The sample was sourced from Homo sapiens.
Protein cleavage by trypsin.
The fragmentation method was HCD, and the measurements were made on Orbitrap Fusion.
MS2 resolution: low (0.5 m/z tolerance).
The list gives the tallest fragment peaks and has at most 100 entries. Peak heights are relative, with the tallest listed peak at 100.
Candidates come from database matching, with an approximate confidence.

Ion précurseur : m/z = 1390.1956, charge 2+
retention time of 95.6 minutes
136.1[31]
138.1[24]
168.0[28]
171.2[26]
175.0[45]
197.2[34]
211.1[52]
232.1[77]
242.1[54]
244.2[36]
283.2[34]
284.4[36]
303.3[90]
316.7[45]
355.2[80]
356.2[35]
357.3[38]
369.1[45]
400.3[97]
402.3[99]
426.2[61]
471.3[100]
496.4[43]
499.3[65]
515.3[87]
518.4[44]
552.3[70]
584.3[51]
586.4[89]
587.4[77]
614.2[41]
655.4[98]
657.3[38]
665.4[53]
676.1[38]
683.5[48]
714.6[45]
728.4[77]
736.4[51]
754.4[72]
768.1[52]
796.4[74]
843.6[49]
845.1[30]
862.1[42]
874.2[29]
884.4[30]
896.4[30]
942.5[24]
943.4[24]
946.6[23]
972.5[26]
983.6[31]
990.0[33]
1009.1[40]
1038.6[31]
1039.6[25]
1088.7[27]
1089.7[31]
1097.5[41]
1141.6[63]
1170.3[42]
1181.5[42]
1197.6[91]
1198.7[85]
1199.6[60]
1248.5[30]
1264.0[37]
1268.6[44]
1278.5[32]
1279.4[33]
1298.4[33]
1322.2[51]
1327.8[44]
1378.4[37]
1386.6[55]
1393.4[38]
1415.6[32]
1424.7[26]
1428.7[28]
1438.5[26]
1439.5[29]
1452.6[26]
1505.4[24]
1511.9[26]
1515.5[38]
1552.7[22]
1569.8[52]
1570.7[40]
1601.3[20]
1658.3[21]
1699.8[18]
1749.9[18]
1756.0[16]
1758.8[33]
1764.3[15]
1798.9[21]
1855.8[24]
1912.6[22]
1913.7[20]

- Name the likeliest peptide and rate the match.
  VAGTAVALALGGGGDGDEAGPAEDAAALVAGR
ID confidence: 99%
Also possible: -

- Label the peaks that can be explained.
  471.3 -> a6+, 402.3 -> y4+, 655.4 -> a8+, 400.3 -> b5+, 1197.6 -> y13+, 303.3 -> y3+, 586.4 -> y6+, 515.3 -> y5+, 1198.7 -> y13+ iso1, 728.4 -> y8+, 232.1 -> y2+, 754.4 -> b9+, 552.3 -> b7-H2O+, 499.3 -> b6+, 665.4 -> b8-H2O+, 1569.8 -> y17+, 736.4 -> b9-H2O+, 843.6 -> y9+, 683.5 -> b8+, 175.0 -> y1+, 1268.6 -> y14+, 1570.7 -> y17+ iso1, 657.3 -> y7+, 1038.6 -> b13+, 972.5 -> y10+, 1511.9 -> b18+, 171.2 -> b2+, 1039.6 -> b13+ iso1, 1855.8 -> y21+, 1552.7 -> y17-NH3+, 1798.9 -> y20+